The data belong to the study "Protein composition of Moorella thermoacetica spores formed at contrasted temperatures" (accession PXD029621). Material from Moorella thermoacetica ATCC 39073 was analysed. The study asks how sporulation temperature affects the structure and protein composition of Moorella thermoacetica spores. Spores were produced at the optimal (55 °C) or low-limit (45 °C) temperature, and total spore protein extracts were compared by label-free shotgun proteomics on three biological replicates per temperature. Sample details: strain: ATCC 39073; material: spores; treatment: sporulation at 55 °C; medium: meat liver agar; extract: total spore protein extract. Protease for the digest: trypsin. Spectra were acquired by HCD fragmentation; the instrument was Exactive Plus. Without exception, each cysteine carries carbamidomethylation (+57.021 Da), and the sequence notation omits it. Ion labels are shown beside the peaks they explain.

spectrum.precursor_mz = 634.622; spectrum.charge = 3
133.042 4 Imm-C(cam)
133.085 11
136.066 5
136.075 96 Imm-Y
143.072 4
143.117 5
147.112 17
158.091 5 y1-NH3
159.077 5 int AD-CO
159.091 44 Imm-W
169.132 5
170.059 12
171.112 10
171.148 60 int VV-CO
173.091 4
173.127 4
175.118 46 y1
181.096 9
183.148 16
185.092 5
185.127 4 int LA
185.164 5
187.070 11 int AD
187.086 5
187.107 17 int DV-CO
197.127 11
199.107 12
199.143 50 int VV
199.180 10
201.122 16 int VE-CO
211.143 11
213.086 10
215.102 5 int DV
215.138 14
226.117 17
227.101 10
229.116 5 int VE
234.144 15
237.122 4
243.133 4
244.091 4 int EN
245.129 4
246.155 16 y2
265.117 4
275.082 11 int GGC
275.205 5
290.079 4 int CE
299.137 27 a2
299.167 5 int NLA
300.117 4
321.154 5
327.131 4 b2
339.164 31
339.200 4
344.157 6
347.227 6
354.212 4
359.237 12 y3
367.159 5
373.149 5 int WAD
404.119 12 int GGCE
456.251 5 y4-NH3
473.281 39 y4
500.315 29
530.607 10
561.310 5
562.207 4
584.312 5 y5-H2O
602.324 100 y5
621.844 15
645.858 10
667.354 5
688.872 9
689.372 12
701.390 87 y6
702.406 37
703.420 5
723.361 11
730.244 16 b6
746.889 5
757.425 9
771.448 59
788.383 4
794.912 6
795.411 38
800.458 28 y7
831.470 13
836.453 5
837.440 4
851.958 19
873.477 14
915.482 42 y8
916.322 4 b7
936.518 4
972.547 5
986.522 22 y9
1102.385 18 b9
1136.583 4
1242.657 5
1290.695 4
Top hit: YYGGCEWADVVENLAR - very strong, 99%
Modifications: only the fixed ones
Molecular formula: C84H120N22O27S
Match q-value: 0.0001
Precursor neutral mass: 1900.844 Da
Residues the ladder does not order: G3-E6